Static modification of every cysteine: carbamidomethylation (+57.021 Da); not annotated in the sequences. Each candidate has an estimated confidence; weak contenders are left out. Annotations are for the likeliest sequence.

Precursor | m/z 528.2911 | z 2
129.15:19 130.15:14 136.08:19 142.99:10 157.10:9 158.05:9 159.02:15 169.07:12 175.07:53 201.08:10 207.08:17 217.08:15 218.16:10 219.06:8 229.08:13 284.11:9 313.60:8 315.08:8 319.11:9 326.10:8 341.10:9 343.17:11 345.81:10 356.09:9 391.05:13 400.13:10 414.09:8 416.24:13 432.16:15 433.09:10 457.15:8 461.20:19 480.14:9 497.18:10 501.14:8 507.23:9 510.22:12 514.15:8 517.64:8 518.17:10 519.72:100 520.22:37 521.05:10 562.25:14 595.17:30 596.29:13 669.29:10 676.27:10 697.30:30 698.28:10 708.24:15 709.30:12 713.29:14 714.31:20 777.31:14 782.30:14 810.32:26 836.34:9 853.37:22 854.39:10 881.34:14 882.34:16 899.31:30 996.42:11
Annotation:
  175.07 y1
  713.29 y6
  899.31 y8
  343.17 b3
  697.30 b6
  810.32 b7
  881.34 b8
  229.08 y2-NH3
  341.10 y3-H2O
  510.22 y5-NH3
  882.34 y8-NH3
  326.10 b3-NH3
  315.08 a3
  669.29 a6
  520.22 prec-NH3++
  159.02 immonium W
  698.28 b6 isotope
Interpretation: RGEWPALAR (secure)
Mods: none; Chemical formula: C47H74N16O12; Calculated monoisotopic mass: 1054.5672 Da; Mass error: +0.4 ppm; Share of listed intensity explained: 32%; Observed mass: 1054.568 Da; Order not shown by the fragments: G2-E3, W4-A6

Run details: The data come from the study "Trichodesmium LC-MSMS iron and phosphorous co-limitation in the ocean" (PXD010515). The sample is from Trichodesmium erythraeum IMS101. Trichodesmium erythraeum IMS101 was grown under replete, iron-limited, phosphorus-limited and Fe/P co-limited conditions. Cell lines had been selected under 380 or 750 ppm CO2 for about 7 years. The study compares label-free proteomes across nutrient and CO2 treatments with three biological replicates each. Experimental condition: strain: IMS101. Proteolytic enzyme: trypsin. Instrument of acquisition: Orbitrap Fusion. MS2 resolution: low (0.5 m/z tolerance).